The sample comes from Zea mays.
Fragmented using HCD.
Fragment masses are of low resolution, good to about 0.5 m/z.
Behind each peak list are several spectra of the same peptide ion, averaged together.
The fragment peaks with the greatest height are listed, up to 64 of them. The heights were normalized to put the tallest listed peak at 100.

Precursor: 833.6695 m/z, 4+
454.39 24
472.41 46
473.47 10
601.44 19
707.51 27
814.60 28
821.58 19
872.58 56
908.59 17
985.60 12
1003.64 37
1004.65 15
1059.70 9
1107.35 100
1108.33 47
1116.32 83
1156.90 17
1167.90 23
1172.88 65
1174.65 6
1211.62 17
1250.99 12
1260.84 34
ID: DNILNHLSIPAAC[Carbamidomethyl]FTHPEISMVGLTEPQAR, probability 0.60
What each peak is: {"b8^2 or y4-NH3": 454.39, "b6": 707.51, "y7": 814.60, "b20^2": 1116.32, "y21^2": 1156.90, "b23-H2O^2 or b23-NH3^2": 1250.99}